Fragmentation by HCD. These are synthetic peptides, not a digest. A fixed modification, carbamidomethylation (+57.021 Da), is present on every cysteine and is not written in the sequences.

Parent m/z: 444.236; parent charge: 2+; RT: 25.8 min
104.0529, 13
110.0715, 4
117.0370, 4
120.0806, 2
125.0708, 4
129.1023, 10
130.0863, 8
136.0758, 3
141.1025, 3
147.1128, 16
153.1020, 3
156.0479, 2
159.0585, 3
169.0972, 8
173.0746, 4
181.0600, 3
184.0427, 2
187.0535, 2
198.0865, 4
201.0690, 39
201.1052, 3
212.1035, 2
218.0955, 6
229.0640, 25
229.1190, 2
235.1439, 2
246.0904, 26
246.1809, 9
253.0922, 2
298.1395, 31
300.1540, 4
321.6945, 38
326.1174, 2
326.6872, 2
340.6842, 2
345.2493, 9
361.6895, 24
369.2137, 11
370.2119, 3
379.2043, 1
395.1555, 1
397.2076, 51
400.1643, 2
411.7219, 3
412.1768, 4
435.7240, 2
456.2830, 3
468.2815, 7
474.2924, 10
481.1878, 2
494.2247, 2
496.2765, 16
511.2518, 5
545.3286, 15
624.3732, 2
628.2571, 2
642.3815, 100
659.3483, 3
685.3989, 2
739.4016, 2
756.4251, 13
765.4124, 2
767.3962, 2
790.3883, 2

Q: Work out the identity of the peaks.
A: 104.0529 [imm(M)] | 129.1023 [y1-H2O] | 130.0863 [y1-NH3] | 141.1025 [internal PA-CO] | 147.1128 [y1] | 169.0972 [internal PA] | 212.1035 [internal NP] | 218.0955 [a2] | 229.0640 [b2-NH3] | 229.1190 [internal EV] | 246.0904 [b2] | 246.1809 [y2] | 298.1395 [internal PAE] | 300.1540 [internal AEV] | 321.6945 [y6(2+)] | 326.1174 [b3-NH3] | 345.2493 [y3] | 397.2076 [internal PAEV] | 435.7240 [precursor-NH3(2+)] | 456.2830 [y4-H2O] | 474.2924 [y4] | 496.2765 [internal PAEVV] | 545.3286 [y5] | 624.3732 [y6-H2O] | 642.3815 [y6] | 739.4016 [y7-NH3] | 756.4251 [y7]

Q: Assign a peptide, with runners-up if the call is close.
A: MNPAEVVK
Reliability: confident